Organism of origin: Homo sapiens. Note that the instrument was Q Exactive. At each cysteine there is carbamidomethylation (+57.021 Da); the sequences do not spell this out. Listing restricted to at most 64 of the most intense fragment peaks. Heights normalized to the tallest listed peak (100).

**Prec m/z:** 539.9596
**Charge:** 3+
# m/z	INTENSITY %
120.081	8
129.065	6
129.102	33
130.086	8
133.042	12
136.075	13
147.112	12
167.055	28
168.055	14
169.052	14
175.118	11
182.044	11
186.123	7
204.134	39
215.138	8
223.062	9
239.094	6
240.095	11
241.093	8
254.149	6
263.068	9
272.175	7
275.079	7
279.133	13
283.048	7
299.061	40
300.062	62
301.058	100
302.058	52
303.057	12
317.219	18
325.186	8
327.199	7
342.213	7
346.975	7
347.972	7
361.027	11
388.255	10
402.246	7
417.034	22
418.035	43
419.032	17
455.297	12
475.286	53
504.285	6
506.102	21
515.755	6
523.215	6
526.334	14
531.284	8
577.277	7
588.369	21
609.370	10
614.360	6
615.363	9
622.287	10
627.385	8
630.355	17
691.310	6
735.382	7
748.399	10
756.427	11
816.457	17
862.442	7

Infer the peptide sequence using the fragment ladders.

At charge 3+, a precursor m/z of 539.9596 gives a neutral mass of 1616.857 Da.

The y series is read from the C-terminus and starts from water plus a proton (19.018):
y1 147.112: +128.094 = K
y2 204.134: +57.022 = G
y3 317.219: +113.085 = L/I
y4 388.255: +71.036 = A
y5 475.286: +87.031 = S
y6 588.369: +113.083 = L/I
y7 748.399: +160.030 = C(+57.02)
y8 862.442: +114.043 = N
MH+ minus the last y ion: 755.42 = a gap, left open

From a start of one proton (1.007), the b ions read from the N-terminal end:
b? 342.213: +341.206 = a gap, left open
b? 455.297: +113.084 = L/I
b? 526.334: +71.037 = A
b? 627.385: +101.051 = T
b? 756.427: +129.042 = E

These steps get as far as (341.206 Da)LATENCLSALGK, leaving the gaps open. L stands for leucine or isoleucine, which have the same mass.

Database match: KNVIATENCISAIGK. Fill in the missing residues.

341.206: KNV, 341.206 by calculation
Calculated mass 1616.856 Da; observed 1616.857 Da.

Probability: 99%
Fragment assignments: {"y1": 147.112, "y2": 204.134, "y3": 317.219, "y4": 388.255, "y5": 475.286, "y6": 588.369, "y7": 748.399, "y8": 862.442, "b3": 342.213, "b4": 455.297, "b5": 526.334, "b6": 627.385, "b7": 756.427, "b9²⁺": 515.755, "y1-H2O": 129.102, "y1-NH3": 130.086, "y2-H2O": 186.123, "b3-NH3": 325.186, "b6-H2O": 609.370, "internal NVI": 327.199, "immonium C(cam)": 133.042}